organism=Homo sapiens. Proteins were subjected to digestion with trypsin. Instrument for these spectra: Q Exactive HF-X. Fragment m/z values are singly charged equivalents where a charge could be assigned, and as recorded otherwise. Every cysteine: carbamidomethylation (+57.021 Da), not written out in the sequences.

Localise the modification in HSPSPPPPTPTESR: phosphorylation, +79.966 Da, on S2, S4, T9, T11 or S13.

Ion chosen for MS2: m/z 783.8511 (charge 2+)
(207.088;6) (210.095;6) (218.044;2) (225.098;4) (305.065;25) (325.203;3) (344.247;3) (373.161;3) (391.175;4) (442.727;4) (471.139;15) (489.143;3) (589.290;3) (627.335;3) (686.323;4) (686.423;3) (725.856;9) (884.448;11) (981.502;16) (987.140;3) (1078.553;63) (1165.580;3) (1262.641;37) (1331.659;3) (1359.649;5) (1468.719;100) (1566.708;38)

The site that agrees with b(2) at 305.065, y(11) at 1165.580 and y(12) at 1262.641 is S2 and not S4. The observation of b(2) at 305.065, y(9) at 981.502 and y(12) at 1262.641 is consistent with S2 and inconsistent with T9. b(2) at 305.065, y(9) at 981.502 and y(12) at 1262.641: consistent with S2, not with T11. Assigned site S2: HS[Phospho]PSPPPPTPTESR.

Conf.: 99%
Explained peaks:
y(5): 589.29
y(8): 884.45
y(8)++: 442.73
y(9): 981.50
y(10): 1078.55
y(11): 1165.58
y(12): 1262.64
b(2): 305.07
b(4): 489.14
y(13)-H3PO4: 1331.66
b(2)-H3PO4: 207.09
b(4)-H3PO4: 391.18
b(4)-H2O: 471.14